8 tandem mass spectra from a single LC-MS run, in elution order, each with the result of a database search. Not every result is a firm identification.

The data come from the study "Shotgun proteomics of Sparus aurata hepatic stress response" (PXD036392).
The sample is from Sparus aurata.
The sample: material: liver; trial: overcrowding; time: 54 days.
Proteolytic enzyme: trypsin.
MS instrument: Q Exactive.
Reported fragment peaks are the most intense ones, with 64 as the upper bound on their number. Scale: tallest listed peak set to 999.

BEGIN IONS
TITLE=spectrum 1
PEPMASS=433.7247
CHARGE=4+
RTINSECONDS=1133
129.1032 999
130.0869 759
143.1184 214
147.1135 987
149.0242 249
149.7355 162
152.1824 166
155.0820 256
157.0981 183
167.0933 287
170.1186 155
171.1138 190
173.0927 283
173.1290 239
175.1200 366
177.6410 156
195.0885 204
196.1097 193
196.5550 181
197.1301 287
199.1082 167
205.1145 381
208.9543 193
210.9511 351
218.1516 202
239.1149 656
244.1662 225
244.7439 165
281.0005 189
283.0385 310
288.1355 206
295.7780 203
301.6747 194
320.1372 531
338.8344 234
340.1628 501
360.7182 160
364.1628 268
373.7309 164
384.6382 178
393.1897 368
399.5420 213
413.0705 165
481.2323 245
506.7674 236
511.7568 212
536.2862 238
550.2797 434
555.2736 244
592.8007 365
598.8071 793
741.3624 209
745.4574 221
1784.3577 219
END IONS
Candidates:
#1 THTPVPSHRPETSSAK - fairly confident, 90%
Mass error: -0.2 ppm; Explained intensity: 37%; Organism: Sparus aurata
Fragment annotation: y1-H2O 129.1032; y1-NH3 130.0869; y1 147.1135; y2 218.1516; b2 239.1149; b3 340.1628; y11+++ 399.5420; y9++ 506.7674; b5 536.2862; y10++ 550.2797; y11++ 598.8071

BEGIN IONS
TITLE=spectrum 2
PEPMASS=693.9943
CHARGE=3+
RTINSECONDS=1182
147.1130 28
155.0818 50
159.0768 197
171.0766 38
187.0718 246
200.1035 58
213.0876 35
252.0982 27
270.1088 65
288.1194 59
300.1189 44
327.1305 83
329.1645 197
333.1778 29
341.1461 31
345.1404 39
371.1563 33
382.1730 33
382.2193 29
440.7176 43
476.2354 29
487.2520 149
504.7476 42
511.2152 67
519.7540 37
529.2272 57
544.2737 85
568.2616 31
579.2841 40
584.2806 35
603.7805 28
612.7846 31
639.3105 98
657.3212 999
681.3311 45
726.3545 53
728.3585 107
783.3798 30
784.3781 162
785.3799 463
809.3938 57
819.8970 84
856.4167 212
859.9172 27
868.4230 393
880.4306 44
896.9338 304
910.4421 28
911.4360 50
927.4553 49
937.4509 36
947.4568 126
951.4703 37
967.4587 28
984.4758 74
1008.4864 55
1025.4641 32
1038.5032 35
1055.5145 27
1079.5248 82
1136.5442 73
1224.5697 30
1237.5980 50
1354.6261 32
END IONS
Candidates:
#1 GETGPAGRP[Oxidation]GEAGAAGAP[Oxidation]GPGGEK - doubtful, 35%
#2 something else - leaning, 65%
Fragment annotation: y1 147.1130; internal GP 155.0818; a2 159.0768; internal P[Oxidation]G 171.0766; b2 187.0718; internal AGA 200.1035; b3-H2O 270.1088; b3 288.1194; internal P[Oxidation]GE 300.1189; b4-H2O 327.1305; y7++ 329.1645; y3 333.1778; internal PGGE 341.1461; b4 345.1404; internal P[Oxidation]GEA 371.1563; internal P[Oxidation]GPGG 382.1730; internal PAGR 382.2193; y5 487.2520; internal P[Oxidation]GPGGE 511.2152; y6 544.2737; b13-H2O++ 568.2616; b14-H2O++ 603.7805; b14++ 612.7846; y7-H2O 639.3105; y7 657.3212; b8 726.3545; y8 728.3585; y18++ 784.3781; y9 785.3799; y19++ 819.8970; y10 856.4167; y20-NH3++ 859.9172; y20++ 868.4230; y21++ 896.9338; y11 927.4553; y22++ 947.4568; y12-NH3 967.4587; y12 984.4758; b11 1025.4641; y13 1055.5145; b14 1224.5697; y16 1354.6261

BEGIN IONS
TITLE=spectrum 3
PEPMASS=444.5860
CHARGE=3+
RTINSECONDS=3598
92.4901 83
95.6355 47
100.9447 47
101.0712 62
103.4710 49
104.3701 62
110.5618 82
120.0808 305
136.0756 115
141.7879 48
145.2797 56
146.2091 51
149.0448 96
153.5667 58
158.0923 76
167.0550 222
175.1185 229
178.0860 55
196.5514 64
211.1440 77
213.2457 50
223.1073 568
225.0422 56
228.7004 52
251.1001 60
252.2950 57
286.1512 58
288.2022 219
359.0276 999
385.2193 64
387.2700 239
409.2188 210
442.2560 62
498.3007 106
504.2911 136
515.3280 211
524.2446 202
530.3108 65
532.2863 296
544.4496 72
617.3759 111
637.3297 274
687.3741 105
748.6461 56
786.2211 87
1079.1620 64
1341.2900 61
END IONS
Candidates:
#1 ERVFIGDQVIR - confident, 99%
Mass error: +0.3 ppm; Explained intensity: 33%; Organism: Sparus aurata
Fragment annotation: immonium Q 101.0712; immonium F 120.0808; y1-NH3 158.0923; y1 175.1185; b2 286.1512; y2 288.2022; b3 385.2193; y3 387.2700; y4-NH3 498.3007; a4 504.2911; y4 515.3280; b4 532.2863; y6 687.3741

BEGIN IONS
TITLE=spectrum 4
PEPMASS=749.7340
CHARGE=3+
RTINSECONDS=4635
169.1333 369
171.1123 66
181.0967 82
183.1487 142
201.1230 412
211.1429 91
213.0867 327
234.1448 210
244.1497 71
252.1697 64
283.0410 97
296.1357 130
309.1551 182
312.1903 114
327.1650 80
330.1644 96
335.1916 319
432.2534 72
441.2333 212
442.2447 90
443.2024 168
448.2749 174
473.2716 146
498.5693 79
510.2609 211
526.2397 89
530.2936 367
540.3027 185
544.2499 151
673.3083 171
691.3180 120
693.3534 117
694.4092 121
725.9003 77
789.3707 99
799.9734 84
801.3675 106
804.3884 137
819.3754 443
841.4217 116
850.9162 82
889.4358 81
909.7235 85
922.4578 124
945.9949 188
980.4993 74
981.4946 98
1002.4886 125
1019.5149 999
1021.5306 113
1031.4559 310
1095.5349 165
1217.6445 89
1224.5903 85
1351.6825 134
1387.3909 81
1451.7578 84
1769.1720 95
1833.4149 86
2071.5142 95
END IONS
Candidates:
#1 DIKPITEVKQN[Deamidated]GNDFVITSK - fairly confident, 85%
#2 DIKPITEVKQNGN[Deamidated]DFVITSK - doubtful, 5%
Mass error: +0.3 ppm; Explained intensity: 20%
Fragment annotation for the first candidate: a2 201.1230; y2 234.1448; y3 335.1916; y4 448.2749; y6 694.4092; b15++ 850.9162; y17++ 945.9949; y9 980.4993; y10 1095.5349; y12 1351.6825

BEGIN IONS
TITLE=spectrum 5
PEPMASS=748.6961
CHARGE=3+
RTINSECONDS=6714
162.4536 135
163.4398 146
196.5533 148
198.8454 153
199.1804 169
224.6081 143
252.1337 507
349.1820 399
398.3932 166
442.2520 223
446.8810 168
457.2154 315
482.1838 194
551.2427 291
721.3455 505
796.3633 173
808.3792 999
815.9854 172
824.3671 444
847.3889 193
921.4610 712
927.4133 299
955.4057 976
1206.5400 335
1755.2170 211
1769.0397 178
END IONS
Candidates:
#1 RNAN[Deamidated]GYFMPATVISGISDSSR - leaning, 75%
#2 RN[Deamidated]ANGYFMPATVISGISDSSR - doubtful, 10%
Organism: Sparus aurata
Fragment annotation for the first candidate: y3 349.1820; b4 457.2154; y5 551.2427; y7 721.3455; y8 808.3792; b7 824.3671; y9 921.4610; a8 927.4133; b8 955.4057; b11-H2O 1206.5400

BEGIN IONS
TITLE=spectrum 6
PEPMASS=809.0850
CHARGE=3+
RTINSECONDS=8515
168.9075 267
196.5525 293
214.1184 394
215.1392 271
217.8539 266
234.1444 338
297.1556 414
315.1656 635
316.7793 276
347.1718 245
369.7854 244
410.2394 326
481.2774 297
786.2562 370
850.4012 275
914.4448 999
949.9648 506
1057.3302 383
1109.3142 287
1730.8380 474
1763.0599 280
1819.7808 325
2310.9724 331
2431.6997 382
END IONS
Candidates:
#1 VNTIVAPPGGFFTNAEIEQALSK with a sodium ion in place of a proton (+21.982 Da) (unlocalised) - tentative, 40%
#2 something else - tentative, 60%
Fragment annotation: b2 214.1184; internal TI 215.1392; y2 234.1444; b3-H2O 297.1556; b3 315.1656; b4-H2O 410.2394; y17++ 914.4448; y18++ 949.9648; y16 1730.8380

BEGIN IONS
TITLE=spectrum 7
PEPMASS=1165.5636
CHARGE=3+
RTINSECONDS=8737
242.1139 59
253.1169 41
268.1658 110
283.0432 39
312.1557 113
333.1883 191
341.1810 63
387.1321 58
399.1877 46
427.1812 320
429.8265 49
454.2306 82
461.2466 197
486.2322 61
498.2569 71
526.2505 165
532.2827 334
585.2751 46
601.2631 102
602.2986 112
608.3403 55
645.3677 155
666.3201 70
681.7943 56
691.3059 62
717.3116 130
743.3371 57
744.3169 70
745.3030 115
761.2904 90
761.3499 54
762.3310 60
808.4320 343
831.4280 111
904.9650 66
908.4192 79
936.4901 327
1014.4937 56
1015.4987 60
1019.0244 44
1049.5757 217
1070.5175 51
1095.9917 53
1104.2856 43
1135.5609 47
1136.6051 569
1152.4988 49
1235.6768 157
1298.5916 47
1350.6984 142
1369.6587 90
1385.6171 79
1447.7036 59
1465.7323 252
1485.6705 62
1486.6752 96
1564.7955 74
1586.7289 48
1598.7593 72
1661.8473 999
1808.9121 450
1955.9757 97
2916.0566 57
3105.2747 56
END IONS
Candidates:
#1 ATIANMC[Carbamidomethyl]P[Oxidation]EYGATAAFFPVDDVSIQYLAQTGR picked at isotope +1 - fairly confident, 90%
Explained intensity: 72%; Organism: Sparus aurata
Fragment annotation: b3-H2O 268.1658; internal PVD 312.1557; y3 333.1883; internal PVDD 427.1812; b5-NH3 454.2306; y4 461.2466; internal PVDDV 526.2505; y5 532.2827; b6-NH3 585.2751; b6 602.2986; y6 645.3677; b7-H2O 744.3169; b7-NH3 745.3030; b7 762.3310; y7 808.4320; y15++ 831.4280; y16++ 904.9650; y8 936.4901; y9 1049.5757; y10 1136.6051; y11 1235.6768; y12 1350.6984; y13-H2O 1447.7036; y13 1465.7323; y14 1564.7955; y15 1661.8473; y16 1808.9121; y17 1955.9757

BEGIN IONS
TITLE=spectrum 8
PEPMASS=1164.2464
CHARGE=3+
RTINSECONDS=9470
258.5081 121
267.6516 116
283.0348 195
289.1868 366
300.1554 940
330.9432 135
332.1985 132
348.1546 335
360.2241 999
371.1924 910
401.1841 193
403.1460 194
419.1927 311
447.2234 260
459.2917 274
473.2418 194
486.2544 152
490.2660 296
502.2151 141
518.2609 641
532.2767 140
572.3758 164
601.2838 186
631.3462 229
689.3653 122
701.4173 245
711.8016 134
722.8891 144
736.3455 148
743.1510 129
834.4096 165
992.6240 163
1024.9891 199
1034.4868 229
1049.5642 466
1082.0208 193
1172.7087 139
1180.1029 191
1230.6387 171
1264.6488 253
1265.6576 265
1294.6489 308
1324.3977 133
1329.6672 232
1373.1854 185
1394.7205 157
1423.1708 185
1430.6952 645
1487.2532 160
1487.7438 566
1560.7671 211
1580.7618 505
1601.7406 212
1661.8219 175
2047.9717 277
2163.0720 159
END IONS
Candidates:
#1 AVEAFIDSAEVVVIGFLEGEESQGYQELVAAAK and a sodium ion in place of a proton (+21.982 Da), position not fixed by the fragments - fairly confident, 90%
Organism: Sparus aurata
Fragment annotation: y3 289.1868; b3 300.1554; internal AFI 332.1985; internal EAF 348.1546; y4 360.2241; b4 371.1924; internal DSAE 403.1460; internal VEAF 447.2234; y5 459.2917; a5 490.2660; b5 518.2609; y6 572.3758; b6 631.3462; y7 701.4173; y10 1049.5642; y22++ 1180.1029; y12 1264.6488; y12 13C 1265.6576; y25++ 1329.6672; y26++ 1373.1854; y27++ 1430.6952; y28++ 1487.2532; y29++ 1560.7671; y15 1601.7406; y19 2047.9717